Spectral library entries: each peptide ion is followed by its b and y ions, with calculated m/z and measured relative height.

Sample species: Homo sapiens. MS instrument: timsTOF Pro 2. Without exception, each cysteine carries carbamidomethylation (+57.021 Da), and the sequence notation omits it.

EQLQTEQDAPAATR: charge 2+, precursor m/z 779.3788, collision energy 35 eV
#1 515.294 <100.0> "y5"
#2 1059.506 <87.7> "y10"
#3 499.251 <59.6> "b4"
#4 258.108 <51.2> "b2"
#5 586.331 <41.9> "y6"
#6 418.241 <40.4> "y4"
#7 729.341 <39.4> "b6"
#8 829.416 <39.4> "y8"
#9 347.204 <35.5> "y3"
#10 701.358 <35.0> "y7"
#11 371.193 <29.6> "b3"
#12 958.459 <28.6> "y9"
#13 276.167 <27.1> "y2"
#14 857.400 <26.6> "b7"
#15 1300.649 <25.1> "y12"
#16 972.427 <23.6> "b8"
#17 1211.554 <19.2> "b11"
#18 1282.591 <6.4> "b12"
#19 600.299 <5.4> "b5"
#20 1043.464 <4.9> "b9"
#21 1187.565 <4.9> "y11"

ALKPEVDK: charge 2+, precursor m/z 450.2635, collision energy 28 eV
#1 587.304 <100.0> "y5"
#2 715.398 <29.8> "y6"
#3 361.208 <9.2> "y3"
#4 753.414 <8.5> "b7"
#5 490.251 <6.1> "y4"
#6 262.140 <5.2> "y2"
#7 539.319 <4.7> "b5"
#8 828.483 <4.3> "y7"
#9 410.276 <3.8> "b4"
#10 313.223 <2.8> "b3"
#11 638.387 <2.6> "b6"

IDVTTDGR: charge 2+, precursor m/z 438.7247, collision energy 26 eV
#1 549.263 <100.0> "y5"
#2 763.358 <70.5> "y7"
#3 648.331 <66.5> "y6"
#4 448.215 <28.1> "y4"
#5 229.118 <11.5> "b2"
#6 232.140 <11.3> "y2"
#7 328.187 <8.9> "b3"
#8 429.234 <8.5> "b4"
#9 347.167 <7.3> "y3"
#10 645.309 <6.2> "b6"

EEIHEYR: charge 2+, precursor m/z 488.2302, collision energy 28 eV
#1 604.284 <100.0> "y4"
#2 467.225 <58.3> "y3"
#3 717.368 <48.7> "y5"
#4 338.182 <33.2> "y2"
#5 259.092 <26.7> "b2"
#6 638.278 <10.5> "b5"
#7 846.410 <9.1> "y6"
#8 509.235 <8.0> "b4"
#9 372.177 <4.7> "b3"
#10 801.341 <3.5> "b6"

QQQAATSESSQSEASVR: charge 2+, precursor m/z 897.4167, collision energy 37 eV
#1 385.183 <100.0> "b3"
#2 1166.528 <88.7> "y11"
#3 1338.613 <63.9> "y13"
#4 561.299 <62.9> "y5"
#5 456.220 <59.8> "b4"
#6 361.219 <57.7> "y3"
#7 715.337 <55.7> "b7"
#8 527.257 <52.6> "b5"
#9 648.331 <50.5> "y6"
#10 776.390 <48.5> "y7"
#11 950.454 <48.5> "y9"
#12 628.305 <45.4> "b6"
#13 863.422 <44.3> "y8"
#14 1267.576 <44.3> "y12"
#15 1409.650 <40.2> "y14"
#16 257.124 <36.1> "b2"
#17 1079.496 <30.9> "y10"
#18 931.412 <22.7> "b9"
#19 1146.502 <13.4> "b11"
#20 844.380 <11.3> "b8"
#21 1537.709 <10.3> "y15"

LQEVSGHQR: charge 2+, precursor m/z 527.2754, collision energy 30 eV
#1 812.401 <100.0> "y7"
#2 584.290 <38.7> "y5"
#3 683.358 <30.0> "y6"
#4 497.258 <21.6> "y4"
#5 440.236 <17.8> "y3"
#6 242.150 <14.7> "b2"
#7 371.193 <11.9> "b3"
#8 470.261 <9.5> "b4"
#9 303.178 <7.9> "y2"
#10 940.460 <7.9> "y8"
#11 879.432 <7.8> "b8"
#12 557.293 <4.4> "b5"
#13 751.373 <3.9> "b7"

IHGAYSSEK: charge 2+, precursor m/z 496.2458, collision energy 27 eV
#1 741.341 <100.0> "y7"
#2 379.209 <24.2> "b4"
#3 308.172 <22.1> "b3"
#4 276.155 <21.7> "y2"
#5 613.283 <20.5> "y5"
#6 716.336 <10.2> "b7"
#7 845.379 <10.2> "b8"
#8 251.150 <9.4> "b2"
#9 542.272 <9.4> "b5"
#10 878.400 <4.9> "y8"
#11 684.320 <4.5> "y6"

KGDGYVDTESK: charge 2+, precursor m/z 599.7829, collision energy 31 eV
#1 301.151 <100.0> "b3"
#2 234.145 <77.4> "y2"
#3 965.421 <68.6> "b9"
#4 735.331 <55.7> "b7"
#5 464.235 <53.2> "y4"
#6 898.415 <50.8> "y8"
#7 363.187 <47.6> "y3"
#8 620.304 <46.0> "b6"
#9 678.330 <46.0> "y6"
#10 836.378 <43.6> "b8"
#11 1013.442 <41.9> "y9"
#12 579.262 <39.5> "y5"
#13 841.394 <25.0> "y7"
#14 1052.453 <8.9> "b10"
#15 1070.464 <8.1> "y10"

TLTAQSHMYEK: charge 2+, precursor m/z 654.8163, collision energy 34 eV
#1 922.409 <100.0> "y7"
#2 794.350 <94.2> "y6"
#3 1033.477 <88.3> "b9"
#4 1094.494 <75.7> "y9"
#5 1162.520 <71.8> "b10"
#6 570.259 <69.9> "y4"
#7 215.139 <68.9> "b2"
#8 993.446 <61.2> "y8"
#9 439.219 <57.3> "y3"
#10 739.373 <50.5> "b7"
#11 515.282 <45.6> "b5"
#12 316.187 <39.8> "b3"
#13 707.318 <28.1> "y5"
#14 870.414 <24.3> "b8"

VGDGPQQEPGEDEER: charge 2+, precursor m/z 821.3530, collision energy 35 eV
#1 677.274 <100.0> "y5"
#2 831.348 <96.0> "y7"
#3 426.198 <77.2> "b5"
#4 1209.502 <70.3> "b12"
#5 433.204 <65.3> "y3"
#6 811.358 <64.4> "b8"
#7 682.315 <63.4> "b7"
#8 304.162 <61.4> "y2"
#9 1088.449 <53.5> "y9"
#10 548.231 <43.6> "y4"
#11 1094.475 <42.6> "b11"
#12 960.391 <40.6> "y8"
#13 554.257 <28.7> "b6"
#14 1485.609 <27.7> "y13"

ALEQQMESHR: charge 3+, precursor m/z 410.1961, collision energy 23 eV
#1 528.253 <100.0> "y4"
#2 787.352 <47.5> "y6"
#3 522.730 <32.8> "y8++"
#4 579.272 <32.2> "y9++"
#5 399.210 <29.7> "y3"
#6 264.630 <27.8> "y4++"
#7 458.209 <23.1> "y7++"
#8 394.179 <21.1> "y6++"
#9 659.293 <17.2> "y5"
#10 442.230 <16.4> "b4"
#11 1044.453 <15.8> "y8"
#12 915.410 <15.0> "y7"
#13 917.403 <13.6> "b8"
#14 314.171 <10.3> "b3"